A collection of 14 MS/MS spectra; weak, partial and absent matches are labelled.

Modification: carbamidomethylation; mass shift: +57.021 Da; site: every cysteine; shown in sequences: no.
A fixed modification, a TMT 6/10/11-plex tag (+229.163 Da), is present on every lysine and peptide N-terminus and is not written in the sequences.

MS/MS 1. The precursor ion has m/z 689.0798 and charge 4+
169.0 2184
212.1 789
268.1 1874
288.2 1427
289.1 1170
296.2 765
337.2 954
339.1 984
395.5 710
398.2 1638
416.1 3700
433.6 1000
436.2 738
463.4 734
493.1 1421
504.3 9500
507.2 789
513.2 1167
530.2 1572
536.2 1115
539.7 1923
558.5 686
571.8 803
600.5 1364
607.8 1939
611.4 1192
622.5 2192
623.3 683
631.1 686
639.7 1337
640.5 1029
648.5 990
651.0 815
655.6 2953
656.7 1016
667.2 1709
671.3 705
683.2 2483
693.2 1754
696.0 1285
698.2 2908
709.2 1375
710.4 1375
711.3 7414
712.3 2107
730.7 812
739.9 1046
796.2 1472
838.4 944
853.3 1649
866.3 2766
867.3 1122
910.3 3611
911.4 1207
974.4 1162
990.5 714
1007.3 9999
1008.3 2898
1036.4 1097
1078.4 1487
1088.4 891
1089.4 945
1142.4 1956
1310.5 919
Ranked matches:
1) GEPPTPPS[Phospho]PAPAPAVAPGGSSESSSGR, high, 85%
2) GEPPT[Phospho]PPSPAPAPAVAPGGSSESSSGR, very low, 15%
The site of the modification is ambiguous.
Explained intensity: 51%
Fragment annotation (best match): 398.2 -> b2-H2O, 416.1 -> b2, 493.1 -> y5, 504.3 -> y11^2, 513.2 -> b3, 539.7 -> y12^2, 693.2 -> b5-H2O, 709.2 -> y7, 711.3 -> b5, 712.3 -> b5 13C, 739.9 -> b14-H3PO4^2, 796.2 -> y8, 838.4 -> b15^2, 853.3 -> y9, 910.3 -> y10, 911.4 -> y10 13C, 974.4 -> b8-H3PO4, 990.5 -> y11-NH3, 1007.3 -> y11, 1008.3 -> y11 13C, 1078.4 -> y12

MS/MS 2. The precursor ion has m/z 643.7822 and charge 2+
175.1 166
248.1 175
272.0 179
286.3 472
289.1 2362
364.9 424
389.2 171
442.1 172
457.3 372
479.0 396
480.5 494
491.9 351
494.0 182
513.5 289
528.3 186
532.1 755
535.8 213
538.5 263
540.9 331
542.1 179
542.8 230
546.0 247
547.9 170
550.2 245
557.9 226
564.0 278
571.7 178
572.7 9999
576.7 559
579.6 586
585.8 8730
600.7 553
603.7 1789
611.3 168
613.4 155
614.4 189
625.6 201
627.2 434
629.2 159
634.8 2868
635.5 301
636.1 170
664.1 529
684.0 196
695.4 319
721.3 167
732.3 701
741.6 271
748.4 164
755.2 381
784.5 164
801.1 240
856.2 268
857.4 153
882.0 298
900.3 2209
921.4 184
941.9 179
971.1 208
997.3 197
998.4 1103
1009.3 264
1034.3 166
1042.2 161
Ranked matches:
1) GTS[Phospho]AEQDNR, high, 90%
2) GT[Phospho]SAEQDNR, very low, 10%
The site of the modification is ambiguous.
Explained intensity: 25%
Fragment annotation (best match): 175.1 -> y1, 289.1 -> y2, 457.3 -> b3-H3PO4, 528.3 -> b4-H3PO4, 532.1 -> y4, 634.8 -> precursor-H2O^2, 732.3 -> y6, 755.2 -> b5, 900.3 -> b7-H3PO4, 998.4 -> b7

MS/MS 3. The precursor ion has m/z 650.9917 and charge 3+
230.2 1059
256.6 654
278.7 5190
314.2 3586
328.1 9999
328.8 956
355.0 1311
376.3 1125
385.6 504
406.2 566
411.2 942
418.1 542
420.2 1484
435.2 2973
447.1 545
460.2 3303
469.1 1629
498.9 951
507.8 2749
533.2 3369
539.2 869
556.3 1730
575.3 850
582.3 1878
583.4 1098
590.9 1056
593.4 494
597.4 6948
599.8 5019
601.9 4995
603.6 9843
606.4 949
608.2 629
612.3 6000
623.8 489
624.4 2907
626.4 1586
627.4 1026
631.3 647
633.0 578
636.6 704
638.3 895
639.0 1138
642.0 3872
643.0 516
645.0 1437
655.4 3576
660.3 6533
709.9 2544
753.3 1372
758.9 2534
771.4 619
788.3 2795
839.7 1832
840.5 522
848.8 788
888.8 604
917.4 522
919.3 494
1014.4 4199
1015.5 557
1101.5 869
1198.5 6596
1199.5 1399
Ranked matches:
1) RT[Phospho]SVPSPEQPQPYR, low, 55%
2) RTS[Phospho]VPSPEQPQPYR, low, 40%
The site of the modification is ambiguous.
Fragment annotation (best match): 278.7 -> b3-H3PO4^2, 328.1 -> b4-H3PO4^2 or b3^2, 418.1 -> y3-NH3, 420.2 -> b6-H3PO4^2, 435.2 -> y3, 498.9 -> y8-H2O^2, 507.8 -> y8^2, 533.2 -> b8-H3PO4^2, 539.2 -> a2, 556.3 -> b3-H3PO4, 582.3 -> b8^2, 590.9 -> y10-H2O^2, 597.4 -> b9-H3PO4^2, 599.8 -> y10^2, 645.0 -> precursor-H2O^3, 655.4 -> b4-H3PO4, 660.3 -> y5, 709.9 -> b11-H3PO4^2, 753.3 -> b4, 758.9 -> b11^2 or b12-H3PO4^2, 771.4 -> y6-NH3, 788.3 -> y6, 888.8 -> b13^2, 917.4 -> y7, 1014.4 -> y8, 1015.5 -> y8 13C, 1101.5 -> y9, 1198.5 -> y10, 1199.5 -> y10 13C

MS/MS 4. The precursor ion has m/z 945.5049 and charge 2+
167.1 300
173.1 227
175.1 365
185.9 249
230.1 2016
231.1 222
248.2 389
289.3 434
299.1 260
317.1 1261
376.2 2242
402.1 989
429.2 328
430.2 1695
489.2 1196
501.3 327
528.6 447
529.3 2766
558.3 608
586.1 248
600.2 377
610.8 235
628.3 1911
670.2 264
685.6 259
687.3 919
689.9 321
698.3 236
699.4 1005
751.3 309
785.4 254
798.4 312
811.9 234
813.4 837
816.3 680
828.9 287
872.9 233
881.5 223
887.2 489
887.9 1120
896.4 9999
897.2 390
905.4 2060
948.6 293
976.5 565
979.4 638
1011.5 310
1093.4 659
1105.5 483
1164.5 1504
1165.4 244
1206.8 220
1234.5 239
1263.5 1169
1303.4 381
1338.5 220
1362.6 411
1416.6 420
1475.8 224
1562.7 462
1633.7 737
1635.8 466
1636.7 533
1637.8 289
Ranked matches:
1) SIVVANYEES[Phospho]IK, very high, 99%
Explained intensity: 67%
Fragment annotation: 289.3 -> a1, 317.1 -> b1, 376.2 -> y1, 402.1 -> a2, 430.2 -> b2, 489.2 -> y2, 501.3 -> a3, 529.3 -> b3, 558.3 -> y3-H3PO4, 628.3 -> b4, 687.3 -> y4-H3PO4, 699.4 -> b5, 813.4 -> b6, 816.3 -> y5-H3PO4, 896.4 -> precursor-H3PO4^2, 948.6 -> a7, 976.5 -> b7, 979.4 -> y6-H3PO4, 1093.4 -> y7-H3PO4, 1105.5 -> b8, 1164.5 -> y8-H3PO4, 1165.4 -> y8-H3PO4 13C, 1234.5 -> b9, 1263.5 -> y9-H3PO4, 1362.6 -> y10-H3PO4, 1416.6 -> b11-H3PO4, 1475.8 -> y11-H3PO4

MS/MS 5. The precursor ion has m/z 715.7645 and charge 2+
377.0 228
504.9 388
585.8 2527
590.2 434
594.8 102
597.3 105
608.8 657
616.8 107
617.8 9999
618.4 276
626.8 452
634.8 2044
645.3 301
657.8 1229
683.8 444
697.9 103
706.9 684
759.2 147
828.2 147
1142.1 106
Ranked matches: unknown

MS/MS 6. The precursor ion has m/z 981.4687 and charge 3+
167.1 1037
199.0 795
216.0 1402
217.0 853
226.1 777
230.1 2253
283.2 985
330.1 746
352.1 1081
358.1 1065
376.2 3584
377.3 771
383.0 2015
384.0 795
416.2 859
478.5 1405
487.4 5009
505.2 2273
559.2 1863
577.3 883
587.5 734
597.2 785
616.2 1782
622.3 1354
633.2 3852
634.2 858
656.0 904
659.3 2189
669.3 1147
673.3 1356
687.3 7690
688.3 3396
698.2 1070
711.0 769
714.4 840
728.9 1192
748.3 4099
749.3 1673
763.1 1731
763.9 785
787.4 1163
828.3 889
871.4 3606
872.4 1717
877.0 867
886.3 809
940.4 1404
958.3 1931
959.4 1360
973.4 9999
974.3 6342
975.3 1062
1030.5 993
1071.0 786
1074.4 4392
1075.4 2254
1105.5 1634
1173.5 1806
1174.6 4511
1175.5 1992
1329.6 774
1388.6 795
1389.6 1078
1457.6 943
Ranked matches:
1) QGGSQPSSFS[Phospho]PGQSQVTPQDQEK, moderate, 75%
2) QGGSQPSSFSPGQS[Phospho]QVTPQDQEK, very low, 20%
The site of the modification is ambiguous.
Fragment annotation (best match): 330.1 -> a1, 358.1 -> b1, 376.2 -> y1, 377.3 -> y1 13C, 487.4 -> y6^2, 505.2 -> y2, 559.2 -> b4, 587.5 -> y8^2, 616.2 -> y3-NH3, 633.2 -> y3, 634.2 -> y3 13C, 669.3 -> b5-H2O, 687.3 -> b5, 688.3 -> b5 13C, 728.9 -> b13-H3PO4^2, 748.3 -> y4, 749.3 -> y4 13C, 787.4 -> y12^2, 871.4 -> b7, 872.4 -> b7 13C, 886.3 -> b16-H3PO4^2, 940.4 -> b8-H2O, 958.3 -> b8, 959.4 -> b8 13C, 973.4 -> y6, 974.3 -> y6 13C, 1071.0 -> y17-H2O^2, 1074.4 -> y7, 1075.4 -> y7 13C, 1105.5 -> b9, 1173.5 -> y8, 1174.6 -> b10-H3PO4, 1175.5 -> b10-H3PO4 13C, 1388.6 -> y10

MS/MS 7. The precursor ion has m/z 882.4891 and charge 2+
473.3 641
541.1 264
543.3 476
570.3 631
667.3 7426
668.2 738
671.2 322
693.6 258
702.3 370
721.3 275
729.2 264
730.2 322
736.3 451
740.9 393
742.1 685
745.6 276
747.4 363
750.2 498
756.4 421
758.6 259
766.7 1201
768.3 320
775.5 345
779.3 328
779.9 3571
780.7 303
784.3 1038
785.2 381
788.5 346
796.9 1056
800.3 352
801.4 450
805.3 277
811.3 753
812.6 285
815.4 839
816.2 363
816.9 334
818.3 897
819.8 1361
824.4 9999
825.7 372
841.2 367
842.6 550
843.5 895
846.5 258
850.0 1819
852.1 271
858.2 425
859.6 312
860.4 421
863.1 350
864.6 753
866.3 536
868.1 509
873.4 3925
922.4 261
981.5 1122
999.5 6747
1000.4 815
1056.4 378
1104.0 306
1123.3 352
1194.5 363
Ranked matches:
1) LVGATATSS[Phospho]PPPK, high, 90%
2) LVGATATS[Phospho]SPPPK, very low, 5%
The site of the modification is ambiguous.
Explained intensity: 37%
Fragment annotation (best match): 473.3 -> y2, 667.3 -> y4, 668.2 -> y4 13C, 671.2 -> b5, 736.3 -> y5-H3PO4, 815.4 -> a7, 843.5 -> b7, 873.4 -> precursor-H2O^2, 999.5 -> b9-H3PO4, 1000.4 -> b9-H3PO4 13C

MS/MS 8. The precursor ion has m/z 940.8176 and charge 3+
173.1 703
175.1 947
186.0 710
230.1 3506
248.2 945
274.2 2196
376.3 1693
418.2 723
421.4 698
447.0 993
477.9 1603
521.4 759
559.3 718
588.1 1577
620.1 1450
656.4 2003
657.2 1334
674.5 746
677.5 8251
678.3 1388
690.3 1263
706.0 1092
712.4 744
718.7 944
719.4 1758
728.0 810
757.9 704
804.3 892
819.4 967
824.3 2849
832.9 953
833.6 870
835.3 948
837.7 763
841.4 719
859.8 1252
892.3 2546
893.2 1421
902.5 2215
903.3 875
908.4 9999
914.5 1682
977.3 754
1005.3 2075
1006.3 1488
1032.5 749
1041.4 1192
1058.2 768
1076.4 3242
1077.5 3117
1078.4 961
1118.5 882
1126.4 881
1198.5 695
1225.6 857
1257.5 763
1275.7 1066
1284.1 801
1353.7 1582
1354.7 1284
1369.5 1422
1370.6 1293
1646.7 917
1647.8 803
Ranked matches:
1) TQESCGIAPLT[Phospho]PSQSPKPEVR, very high, 98%
Explained intensity: 46%
Fragment annotation: 175.1 -> y1, 230.1 -> b2^2, 274.2 -> y2, 418.2 -> b5^2, 477.9 -> y6^2, 521.4 -> y7^2, 588.1 -> b3, 677.5 -> y10^2, 712.4 -> y18-H3PO4^3, 824.3 -> y12^2 or y13-H3PO4^2, 835.3 -> b5, 841.4 -> b14-H3PO4^2, 892.3 -> b6, 893.2 -> b6 13C, 977.3 -> a7, 1005.3 -> b7, 1006.3 -> b7 13C, 1041.4 -> y7, 1058.2 -> b8-H2O, 1076.4 -> b8, 1225.6 -> b19-H3PO4^2, 1353.7 -> y10, 1354.7 -> y10 13C, 1369.5 -> b11-H3PO4, 1370.6 -> b11-H3PO4 13C

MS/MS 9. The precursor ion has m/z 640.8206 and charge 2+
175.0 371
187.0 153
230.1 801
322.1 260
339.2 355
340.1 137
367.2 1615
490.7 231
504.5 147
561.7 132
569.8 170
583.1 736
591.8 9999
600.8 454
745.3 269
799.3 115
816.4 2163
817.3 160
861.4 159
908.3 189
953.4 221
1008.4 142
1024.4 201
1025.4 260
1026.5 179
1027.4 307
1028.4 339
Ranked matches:
1) HPNTLS[Phospho]FR, high, 90%
2) HPNT[Phospho]LSFR, very low, 10%
The site of the modification is ambiguous.
Explained intensity: 75%
Fragment annotation (best match): 175.0 -> y1, 322.1 -> y2, 339.2 -> a1, 367.2 -> b1, 591.8 -> precursor-H3PO4^2, 799.3 -> y6-H2O, 816.4 -> y7-H3PO4, 861.4 -> b6-H3PO4, 1008.4 -> b7-H3PO4

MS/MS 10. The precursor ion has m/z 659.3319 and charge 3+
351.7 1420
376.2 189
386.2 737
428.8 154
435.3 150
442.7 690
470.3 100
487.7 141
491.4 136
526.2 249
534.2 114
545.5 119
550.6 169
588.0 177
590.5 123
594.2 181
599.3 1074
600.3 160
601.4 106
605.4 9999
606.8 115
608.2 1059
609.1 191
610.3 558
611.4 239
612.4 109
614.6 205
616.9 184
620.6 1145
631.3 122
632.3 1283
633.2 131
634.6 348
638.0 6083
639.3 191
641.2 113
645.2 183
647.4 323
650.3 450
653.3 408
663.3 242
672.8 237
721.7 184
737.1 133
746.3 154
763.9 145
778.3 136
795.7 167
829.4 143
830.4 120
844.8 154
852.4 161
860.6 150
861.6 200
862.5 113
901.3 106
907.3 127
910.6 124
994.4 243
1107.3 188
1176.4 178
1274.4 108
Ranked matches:
1) KDS[Phospho]ISEDEM[Oxidation]VLR, very high, 99%
Explained intensity: 37%
Fragment annotation: 351.7 -> b2^2, 386.2 -> b3-H3PO4^2, 442.7 -> b4-H3PO4^2, 599.3 -> b6^2, 608.2 -> b7-H3PO4^2, 638.0 -> y10^2, 653.3 -> precursor-H2O^3, 663.3 -> y5, 672.8 -> b8-H3PO4^2, 994.4 -> y8

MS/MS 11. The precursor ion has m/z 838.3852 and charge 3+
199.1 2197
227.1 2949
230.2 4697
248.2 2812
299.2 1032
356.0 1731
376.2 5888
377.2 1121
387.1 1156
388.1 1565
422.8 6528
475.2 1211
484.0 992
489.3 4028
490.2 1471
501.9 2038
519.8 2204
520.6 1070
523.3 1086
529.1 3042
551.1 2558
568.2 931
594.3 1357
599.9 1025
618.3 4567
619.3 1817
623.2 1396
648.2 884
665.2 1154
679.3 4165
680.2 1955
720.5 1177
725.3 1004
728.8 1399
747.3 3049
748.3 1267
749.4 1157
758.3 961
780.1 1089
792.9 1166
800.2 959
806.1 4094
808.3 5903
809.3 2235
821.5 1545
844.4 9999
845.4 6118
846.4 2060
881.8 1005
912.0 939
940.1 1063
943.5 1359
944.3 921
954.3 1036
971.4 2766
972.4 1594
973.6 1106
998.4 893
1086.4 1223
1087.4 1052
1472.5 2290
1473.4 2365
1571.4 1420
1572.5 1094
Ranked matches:
1) SAYQEYDS[Phospho]DSDVPEELK, low, 55%
2) SAYQEYDSDS[Phospho]DVPEELK, low, 45%
The site of the modification is ambiguous.
Fragment annotation (best match): 376.2 -> y1, 377.2 -> y1 13C, 388.1 -> b2, 422.8 -> y5^2, 489.3 -> y2, 490.2 -> y2 13C, 523.3 -> a3, 551.1 -> b3, 618.3 -> y3, 619.3 -> y3 13C, 679.3 -> b4, 680.2 -> b4 13C, 728.8 -> b10^2, 747.3 -> y4, 748.3 -> y4 13C, 806.1 -> precursor-H3PO4^3, 808.3 -> b5, 809.3 -> b5 13C, 844.4 -> y5, 845.4 -> y5 13C, 943.5 -> y6, 954.3 -> b6-NH3, 971.4 -> b6, 972.4 -> b6 13C, 1086.4 -> b7, 1087.4 -> b7 13C, 1472.5 -> b11-H3PO4, 1473.4 -> b11-H3PO4 13C

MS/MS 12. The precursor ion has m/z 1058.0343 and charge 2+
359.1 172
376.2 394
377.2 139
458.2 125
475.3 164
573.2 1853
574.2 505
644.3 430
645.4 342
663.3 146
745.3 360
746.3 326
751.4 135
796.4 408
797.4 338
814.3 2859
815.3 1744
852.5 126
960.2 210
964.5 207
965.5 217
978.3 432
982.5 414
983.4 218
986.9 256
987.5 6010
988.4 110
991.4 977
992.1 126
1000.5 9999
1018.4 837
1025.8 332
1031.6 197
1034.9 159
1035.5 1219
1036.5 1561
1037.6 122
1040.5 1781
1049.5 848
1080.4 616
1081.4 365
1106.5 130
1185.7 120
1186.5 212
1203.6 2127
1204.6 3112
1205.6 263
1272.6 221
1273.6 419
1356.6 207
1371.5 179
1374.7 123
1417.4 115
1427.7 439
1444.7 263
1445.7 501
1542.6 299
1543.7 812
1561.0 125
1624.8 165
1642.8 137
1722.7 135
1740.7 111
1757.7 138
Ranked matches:
1) EVDATS[Phospho]PAPSTSSTVK, high, 90%
2) EVDATSPAPS[Phospho]TSSTVK, very low, 5%
The site of the modification is ambiguous.
Explained intensity: 33%
Fragment annotation (best match): 376.2 -> y1, 377.2 -> y1 13C, 475.3 -> y2, 573.2 -> b3, 574.2 -> b3 13C, 644.3 -> b4, 663.3 -> y4, 745.3 -> b5, 814.3 -> b6-H3PO4, 815.3 -> b6-H3PO4 13C, 982.5 -> b8-H3PO4, 983.4 -> b8-H3PO4 13C, 991.4 -> b7-H2O, 1018.4 -> y8-NH3, 1035.5 -> y8, 1080.4 -> b8, 1081.4 -> b8 13C, 1186.5 -> y10-NH3, 1203.6 -> y10, 1272.6 -> y11-H3PO4, 1444.7 -> y13-H3PO4

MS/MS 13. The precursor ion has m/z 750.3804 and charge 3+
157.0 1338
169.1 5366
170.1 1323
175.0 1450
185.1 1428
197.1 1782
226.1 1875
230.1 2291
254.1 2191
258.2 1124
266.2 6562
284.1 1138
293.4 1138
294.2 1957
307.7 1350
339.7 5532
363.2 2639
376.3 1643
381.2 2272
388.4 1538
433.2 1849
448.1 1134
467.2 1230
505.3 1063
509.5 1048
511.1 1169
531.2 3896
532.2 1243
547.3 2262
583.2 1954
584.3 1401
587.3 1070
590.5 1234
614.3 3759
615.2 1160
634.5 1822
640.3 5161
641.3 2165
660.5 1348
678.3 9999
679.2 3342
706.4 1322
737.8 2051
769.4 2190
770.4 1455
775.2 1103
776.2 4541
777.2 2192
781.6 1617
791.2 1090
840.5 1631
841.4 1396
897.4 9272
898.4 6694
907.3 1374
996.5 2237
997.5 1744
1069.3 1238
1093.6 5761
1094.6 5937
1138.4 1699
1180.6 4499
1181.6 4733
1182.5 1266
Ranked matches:
1) AM[Oxidation]T[Phospho]M[Oxidation]PPVSPVGAEGPVVLR, very high, 99%
Explained intensity: 49%
Fragment annotation: 157.0 -> y1-H2O, 175.0 -> y1, 448.1 -> b2, 531.2 -> b3-H3PO4, 532.2 -> b3-H3PO4 13C, 547.3 -> y11^2, 583.2 -> y5, 640.3 -> y6, 641.3 -> y6 13C, 678.3 -> b4-H3PO4, 679.2 -> b4-H3PO4 13C, 769.4 -> y7, 775.2 -> b5-H3PO4, 776.2 -> b4, 777.2 -> b4 13C, 840.5 -> y8, 897.4 -> y9, 898.4 -> y9 13C, 996.5 -> y10, 997.5 -> y10 13C, 1069.3 -> b7, 1093.6 -> y11, 1138.4 -> b8-H2O, 1180.6 -> y12

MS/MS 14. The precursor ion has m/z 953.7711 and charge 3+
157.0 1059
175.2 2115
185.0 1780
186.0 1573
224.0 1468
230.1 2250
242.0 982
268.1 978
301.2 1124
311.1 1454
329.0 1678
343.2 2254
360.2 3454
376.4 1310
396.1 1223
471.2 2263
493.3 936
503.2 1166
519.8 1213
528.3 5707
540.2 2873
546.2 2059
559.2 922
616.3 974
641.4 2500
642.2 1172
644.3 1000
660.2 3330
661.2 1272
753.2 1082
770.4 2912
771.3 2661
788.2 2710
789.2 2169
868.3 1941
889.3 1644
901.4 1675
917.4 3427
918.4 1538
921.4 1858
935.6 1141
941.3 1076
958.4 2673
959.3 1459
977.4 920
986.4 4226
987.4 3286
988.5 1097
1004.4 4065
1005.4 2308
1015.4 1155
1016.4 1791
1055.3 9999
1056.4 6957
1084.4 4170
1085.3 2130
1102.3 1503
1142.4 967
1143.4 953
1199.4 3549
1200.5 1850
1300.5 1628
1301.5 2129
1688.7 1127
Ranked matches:
1) LQS[Phospho]TEFSPSGSETGSPGLQNGEGQR, high, 85%
2) LQST[Phospho]EFSPSGSETGSPGLQNGEGQR, very low, 15%
The site of the modification is ambiguous.
Explained intensity: 59%
Fragment annotation (best match): 157.0 -> y1-H2O, 343.2 -> b1, 360.2 -> y3, 471.2 -> b2, 528.3 -> y10^2, 540.2 -> b3-H3PO4, 546.2 -> y5, 641.4 -> b4-H3PO4, 660.2 -> y6, 661.2 -> y6 13C, 788.2 -> y7, 868.3 -> b5, 901.4 -> y8, 917.4 -> b6-H3PO4, 918.4 -> b6-H3PO4 13C, 921.4 -> precursor-H3PO4^3, 941.3 -> y9-NH3, 958.4 -> y9, 959.3 -> y9 13C, 1004.4 -> b7-H3PO4, 1005.4 -> b7-H3PO4 13C, 1015.4 -> b6, 1055.3 -> y10, 1056.4 -> y10 13C, 1084.4 -> b7-H2O, 1102.3 -> b7 or y22-H2O^2, 1142.4 -> y11, 1199.4 -> y12 or b8, 1300.5 -> y13

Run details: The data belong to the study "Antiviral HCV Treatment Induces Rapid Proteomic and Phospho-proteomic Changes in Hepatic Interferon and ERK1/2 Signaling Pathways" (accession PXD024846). The sample comes from Homo sapiens. Instrument: Orbitrap Fusion. Expect fragment mass errors of up to 0.5 m/z.